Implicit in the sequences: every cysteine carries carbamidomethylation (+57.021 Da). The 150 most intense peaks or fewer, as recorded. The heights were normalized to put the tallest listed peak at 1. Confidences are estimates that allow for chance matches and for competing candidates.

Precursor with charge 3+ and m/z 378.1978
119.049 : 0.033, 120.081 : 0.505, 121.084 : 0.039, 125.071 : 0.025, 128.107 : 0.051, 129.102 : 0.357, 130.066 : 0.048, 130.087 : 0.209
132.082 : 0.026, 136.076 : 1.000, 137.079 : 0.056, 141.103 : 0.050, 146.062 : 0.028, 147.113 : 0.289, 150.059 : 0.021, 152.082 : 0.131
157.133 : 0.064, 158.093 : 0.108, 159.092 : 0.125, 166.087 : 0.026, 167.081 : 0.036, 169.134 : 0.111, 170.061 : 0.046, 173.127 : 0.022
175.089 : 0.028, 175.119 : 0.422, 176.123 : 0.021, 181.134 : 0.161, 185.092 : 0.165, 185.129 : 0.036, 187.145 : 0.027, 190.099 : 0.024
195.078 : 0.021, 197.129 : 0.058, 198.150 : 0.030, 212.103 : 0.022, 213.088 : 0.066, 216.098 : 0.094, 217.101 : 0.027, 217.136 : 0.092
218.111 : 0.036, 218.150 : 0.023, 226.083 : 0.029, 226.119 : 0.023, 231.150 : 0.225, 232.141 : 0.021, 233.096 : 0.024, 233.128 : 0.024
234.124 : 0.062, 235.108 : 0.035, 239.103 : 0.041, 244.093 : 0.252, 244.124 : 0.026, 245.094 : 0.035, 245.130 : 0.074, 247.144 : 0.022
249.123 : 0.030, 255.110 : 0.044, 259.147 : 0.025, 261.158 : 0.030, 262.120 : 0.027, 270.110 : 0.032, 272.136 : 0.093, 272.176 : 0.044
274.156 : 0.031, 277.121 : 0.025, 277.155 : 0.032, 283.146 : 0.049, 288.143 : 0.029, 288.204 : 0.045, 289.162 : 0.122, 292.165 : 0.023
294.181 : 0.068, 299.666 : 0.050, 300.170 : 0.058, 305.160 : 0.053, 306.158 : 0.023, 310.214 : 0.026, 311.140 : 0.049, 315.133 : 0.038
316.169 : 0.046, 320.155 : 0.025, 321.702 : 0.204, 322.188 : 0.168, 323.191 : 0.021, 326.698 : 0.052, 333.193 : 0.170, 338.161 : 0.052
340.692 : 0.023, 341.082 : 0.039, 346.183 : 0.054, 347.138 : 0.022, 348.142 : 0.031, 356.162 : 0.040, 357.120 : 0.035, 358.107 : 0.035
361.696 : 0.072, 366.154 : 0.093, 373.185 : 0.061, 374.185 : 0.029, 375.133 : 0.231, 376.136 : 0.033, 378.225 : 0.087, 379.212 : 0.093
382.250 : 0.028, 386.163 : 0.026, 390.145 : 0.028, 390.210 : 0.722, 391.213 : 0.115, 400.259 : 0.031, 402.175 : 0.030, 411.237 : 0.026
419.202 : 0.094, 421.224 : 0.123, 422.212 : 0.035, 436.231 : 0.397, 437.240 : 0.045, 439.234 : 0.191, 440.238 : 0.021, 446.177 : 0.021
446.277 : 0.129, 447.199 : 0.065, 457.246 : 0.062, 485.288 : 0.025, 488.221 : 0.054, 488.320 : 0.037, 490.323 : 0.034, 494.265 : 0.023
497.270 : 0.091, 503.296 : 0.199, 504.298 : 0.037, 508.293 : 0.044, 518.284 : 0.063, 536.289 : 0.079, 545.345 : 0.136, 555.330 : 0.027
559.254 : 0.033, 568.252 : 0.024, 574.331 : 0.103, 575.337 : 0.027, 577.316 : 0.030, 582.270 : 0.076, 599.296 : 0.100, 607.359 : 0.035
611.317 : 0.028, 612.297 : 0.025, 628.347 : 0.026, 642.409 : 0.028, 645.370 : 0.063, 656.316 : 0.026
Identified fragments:
y1 175.119
y2 289.162
y3 390.210
y4 503.296
y5 574.331
y6 645.370
b2 244.093
b3 375.133
b4 488.221
b5 559.254
y1-NH3 158.093
y2-NH3 272.136
y3-NH3 373.185
y4-H2O 485.288
y6-NH3 628.347
b2-H2O 226.083
b3-H2O 357.120
b3-NH3 358.107
a2 216.098
a3 347.138
internal-MIA 316.169
y1 13C 176.123
a2 13C 217.101
b2 13C 245.094
y3-NH3 13C 374.185
b3 13C 376.136
y3 13C 391.213
y4 13C 504.298
y5 13C 575.337
Best hit: NEMIAAITNR, very high, 99%
Chemical formula: C46H81N15O16S
Calculated monoisotopic mass: 1131.5706 Da
Bonds covered: 8 of 9
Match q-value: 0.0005
From protein: Nucleosome assembly protein (692892, A0A8R2DN66)
Location: 104-113
Neutral mass: 1131.572 Da
Residues the ladder does not order: N1-E2

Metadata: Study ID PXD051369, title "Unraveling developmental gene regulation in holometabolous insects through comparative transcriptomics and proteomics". Species of origin: Bombyx mori. The sample: material: whole animal; time: egg, freshly laid (white); stage: egg. The proteins underwent trypsin digestion. The instrument was Orbitrap Exploris 480, and the fragmentation method was HCD.